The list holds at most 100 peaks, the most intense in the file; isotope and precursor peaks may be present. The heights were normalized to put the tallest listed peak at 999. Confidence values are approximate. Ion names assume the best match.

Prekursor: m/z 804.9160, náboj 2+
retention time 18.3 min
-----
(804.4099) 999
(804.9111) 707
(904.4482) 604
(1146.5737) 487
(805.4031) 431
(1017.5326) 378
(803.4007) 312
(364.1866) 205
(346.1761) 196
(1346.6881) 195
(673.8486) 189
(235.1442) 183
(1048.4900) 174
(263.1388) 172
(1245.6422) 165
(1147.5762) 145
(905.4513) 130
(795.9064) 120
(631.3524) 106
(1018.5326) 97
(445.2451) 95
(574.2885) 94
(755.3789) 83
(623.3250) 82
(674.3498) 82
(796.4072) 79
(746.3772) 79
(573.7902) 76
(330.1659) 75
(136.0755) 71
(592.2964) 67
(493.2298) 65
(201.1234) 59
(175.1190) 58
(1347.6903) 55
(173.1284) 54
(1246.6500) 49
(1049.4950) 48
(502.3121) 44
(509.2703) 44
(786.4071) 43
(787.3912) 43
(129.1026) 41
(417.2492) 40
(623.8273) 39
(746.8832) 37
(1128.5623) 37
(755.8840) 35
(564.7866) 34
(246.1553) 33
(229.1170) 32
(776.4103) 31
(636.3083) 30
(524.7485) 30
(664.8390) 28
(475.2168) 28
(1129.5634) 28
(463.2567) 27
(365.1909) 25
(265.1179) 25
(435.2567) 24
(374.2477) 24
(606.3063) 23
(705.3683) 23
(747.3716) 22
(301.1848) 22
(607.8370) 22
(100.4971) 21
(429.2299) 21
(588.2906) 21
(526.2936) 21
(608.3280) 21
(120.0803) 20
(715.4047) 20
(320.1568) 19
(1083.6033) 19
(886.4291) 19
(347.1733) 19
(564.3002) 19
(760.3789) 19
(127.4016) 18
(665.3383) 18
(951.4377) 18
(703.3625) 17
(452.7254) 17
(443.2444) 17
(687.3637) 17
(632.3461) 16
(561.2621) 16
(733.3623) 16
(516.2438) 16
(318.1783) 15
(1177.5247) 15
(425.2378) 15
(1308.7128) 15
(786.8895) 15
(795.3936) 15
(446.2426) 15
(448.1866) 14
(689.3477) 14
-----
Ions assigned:
804.9111,parent^2
904.4482,y8
1146.5737,y10
1017.5326,y9
364.1866,b3
346.1761,b3-H2O
1346.6881,y12
673.8486,y12^2
235.1442,a2
263.1388,b2
1245.6422,y11
1147.5762,y10 M+1
905.4513,y8 M+1
795.9064,parent-H2O^2
631.3524,y5
1018.5326,y9 M+1
445.2451,b4-H2O
574.2885,b5-H2O
755.3789,y13^2
623.3250,y11^2
674.3498,y12^2 M+1
796.4072,parent-H2O^2 M+1
746.3772,y6
573.7902,y10^2
330.1659,internal TVE
136.0755,imm. Y
592.2964,b5
493.2298,internal YTVE
201.1234,internal TV
175.1190,y1
1347.6903,y12 M+1
173.1284,internal TV-CO
1246.6500,y11 M+1
502.3121,y4
509.2703,y9^2
623.8273,y11^2 M+1
1128.5623,y10-H2O
755.8840,y13^2 M+1
564.7866,y10-H2O^2
246.1553,y2
229.1170,internal VE
664.8390,y12-H2O^2
1129.5634,y10-H2O M+1
463.2567,b4
365.1909,b3 M+1
265.1179,internal YT
435.2567,a4
374.2477,y3
886.4291,y8-H2O
564.3002,a5
665.3383,y12-H2O^2 M+1
452.7254,y8^2
687.3637,b6-H2O
ID: VYTVEITGDEQKAR
Assignment confidence: confident
PTMs: none
Elemental formula: C69H113N19O25
Theoretical neutral mass: 1607.8155 Da
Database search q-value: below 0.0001
Protein match: Uncharacterized protein (Amuc_0533, B2UP01)
Protein's organism: Akkermansia muciniphila

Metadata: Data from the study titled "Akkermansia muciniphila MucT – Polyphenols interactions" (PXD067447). The sample was sourced from Akkermansia muciniphila ATCC BAA-835. Conditions of this sample: strain: MucT (ATCC BAA-835); material: cells; medium: basal medium; treatment: vehicle control; time: 21 h. Digestion: trypsin. Measured on Orbitrap Exploris 480 (HCD).